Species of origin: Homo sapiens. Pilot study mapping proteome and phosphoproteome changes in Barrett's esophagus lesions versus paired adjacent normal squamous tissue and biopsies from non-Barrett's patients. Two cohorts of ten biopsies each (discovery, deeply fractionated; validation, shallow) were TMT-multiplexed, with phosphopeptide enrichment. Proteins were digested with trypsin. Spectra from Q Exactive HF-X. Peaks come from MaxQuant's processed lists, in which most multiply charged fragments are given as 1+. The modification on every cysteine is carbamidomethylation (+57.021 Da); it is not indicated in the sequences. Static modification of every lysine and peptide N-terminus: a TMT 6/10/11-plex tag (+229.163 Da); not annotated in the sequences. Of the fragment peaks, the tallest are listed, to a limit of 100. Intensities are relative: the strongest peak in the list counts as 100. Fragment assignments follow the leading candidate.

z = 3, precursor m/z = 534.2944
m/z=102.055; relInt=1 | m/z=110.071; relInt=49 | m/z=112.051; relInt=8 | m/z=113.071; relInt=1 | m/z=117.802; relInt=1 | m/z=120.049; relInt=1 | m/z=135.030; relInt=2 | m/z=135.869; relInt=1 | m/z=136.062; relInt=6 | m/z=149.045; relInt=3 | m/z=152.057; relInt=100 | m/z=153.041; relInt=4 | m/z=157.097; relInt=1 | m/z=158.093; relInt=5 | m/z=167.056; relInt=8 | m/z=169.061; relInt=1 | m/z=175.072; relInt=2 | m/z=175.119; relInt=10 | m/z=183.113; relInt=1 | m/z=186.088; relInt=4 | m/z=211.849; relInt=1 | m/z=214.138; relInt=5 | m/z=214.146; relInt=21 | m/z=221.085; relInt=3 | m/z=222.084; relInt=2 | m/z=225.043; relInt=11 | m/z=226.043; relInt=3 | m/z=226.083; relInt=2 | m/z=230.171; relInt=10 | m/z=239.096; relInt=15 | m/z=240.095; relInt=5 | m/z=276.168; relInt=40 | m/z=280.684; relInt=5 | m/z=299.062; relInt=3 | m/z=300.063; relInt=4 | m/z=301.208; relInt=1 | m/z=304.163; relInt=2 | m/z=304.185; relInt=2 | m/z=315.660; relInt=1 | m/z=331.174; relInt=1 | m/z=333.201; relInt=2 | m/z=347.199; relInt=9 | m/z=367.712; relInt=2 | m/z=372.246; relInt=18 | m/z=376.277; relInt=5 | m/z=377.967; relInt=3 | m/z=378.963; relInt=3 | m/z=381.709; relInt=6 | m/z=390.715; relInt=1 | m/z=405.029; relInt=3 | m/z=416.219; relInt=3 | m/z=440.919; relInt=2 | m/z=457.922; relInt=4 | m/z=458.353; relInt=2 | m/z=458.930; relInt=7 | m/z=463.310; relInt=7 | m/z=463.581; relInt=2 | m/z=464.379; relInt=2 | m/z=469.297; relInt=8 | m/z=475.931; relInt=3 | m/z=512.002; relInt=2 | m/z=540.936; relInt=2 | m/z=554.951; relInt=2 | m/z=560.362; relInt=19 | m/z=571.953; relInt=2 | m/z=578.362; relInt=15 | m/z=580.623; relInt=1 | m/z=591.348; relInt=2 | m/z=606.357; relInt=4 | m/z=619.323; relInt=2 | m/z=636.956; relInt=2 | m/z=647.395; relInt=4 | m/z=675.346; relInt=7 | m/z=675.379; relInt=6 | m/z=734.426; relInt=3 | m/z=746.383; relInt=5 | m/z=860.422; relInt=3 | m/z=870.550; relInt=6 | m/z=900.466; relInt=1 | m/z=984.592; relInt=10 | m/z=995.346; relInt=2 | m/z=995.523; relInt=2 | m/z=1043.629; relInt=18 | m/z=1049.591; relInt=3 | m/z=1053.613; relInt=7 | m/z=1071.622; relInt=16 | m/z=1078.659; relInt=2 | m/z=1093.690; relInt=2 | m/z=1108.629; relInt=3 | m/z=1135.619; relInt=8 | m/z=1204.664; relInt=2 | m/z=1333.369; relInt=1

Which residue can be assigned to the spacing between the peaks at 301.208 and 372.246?
With a residue mass of 71.037, alanine (A) matches the gap of 71.038.

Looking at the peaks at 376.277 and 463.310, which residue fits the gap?
With a residue mass of 87.032, serine (S) matches the gap of 87.033.

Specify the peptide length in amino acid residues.
12 residues.

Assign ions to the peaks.
376.277 [y1], 463.310 [y2], 560.362 [y3], 280.684 [y3++], 647.395 [y4], 734.426 [y5], 995.523 [y8], 301.208 [b1], 372.246 [b2], 469.297 [b3], 606.357 [b4], 347.199 [b5++], 390.715 [b6++], 675.379 [b5-H2O], 381.709 [b6-H2O++], 578.362 [a4], 110.071 [Imm-H], 230.171 [cleaved tag]

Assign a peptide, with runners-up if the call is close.
AAPHSSSSSPSK
Confidence: secure, 99%

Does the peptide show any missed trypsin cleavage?
No missed cleavages.

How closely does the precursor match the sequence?
That is an error of -0.5 ppm, since the calculated m/z is 534.2947.

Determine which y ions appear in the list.
y1, y2, y3, y4, y5 and y8.

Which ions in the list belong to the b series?
b1, b2, b3, b4, b5 and b6.